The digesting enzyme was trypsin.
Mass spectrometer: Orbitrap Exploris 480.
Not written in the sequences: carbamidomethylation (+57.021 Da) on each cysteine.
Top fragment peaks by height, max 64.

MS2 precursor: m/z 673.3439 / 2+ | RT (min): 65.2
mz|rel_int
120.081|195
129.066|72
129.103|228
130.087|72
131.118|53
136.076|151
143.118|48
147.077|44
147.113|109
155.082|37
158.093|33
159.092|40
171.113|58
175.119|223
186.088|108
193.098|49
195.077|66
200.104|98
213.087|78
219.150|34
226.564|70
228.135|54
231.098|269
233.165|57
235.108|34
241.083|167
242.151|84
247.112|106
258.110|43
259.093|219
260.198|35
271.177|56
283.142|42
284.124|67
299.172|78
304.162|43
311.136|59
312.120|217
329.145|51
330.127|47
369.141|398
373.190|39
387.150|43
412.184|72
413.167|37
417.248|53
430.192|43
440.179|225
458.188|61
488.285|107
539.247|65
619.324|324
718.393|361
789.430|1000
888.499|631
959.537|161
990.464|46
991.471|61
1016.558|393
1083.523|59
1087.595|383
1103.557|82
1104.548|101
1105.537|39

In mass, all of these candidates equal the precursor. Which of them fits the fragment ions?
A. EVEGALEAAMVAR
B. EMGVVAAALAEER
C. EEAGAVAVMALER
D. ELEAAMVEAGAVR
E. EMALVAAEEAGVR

Answer: C
b and y ions matched to peaks: 1 for A, 2 for B, 15 for C, 2 for D and 1 for E.

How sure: 99%
Fragment assignments: y7 (789.430) | y8 (888.499) | b4-H2O (369.141) | y10 (1016.558) | y11 (1087.595) | y6 (718.393) | y5 (619.324) | a2 (231.098) | b5-H2O (440.179) | y1 (175.119) | b2 (259.093) | b3-H2O (312.120) | b2-H2O (241.083) | y9 (959.537) | y4 (488.285) | AGA internal (200.104) | AVA internal (242.151) | AGAV internal (299.172) | AG internal (129.066) | b6-H2O (539.247) | b5 (458.188) | AV internal (171.113) | GAV internal (228.135) | y3 (417.248) | EAGA internal (329.145) | AV-CO internal (143.118) | b3 (330.127) | a5 (430.192) | b4 (387.150) | EAG internal (258.110) | y2 (304.162) | AVMA internal (373.190) | y1-NH3 (158.093)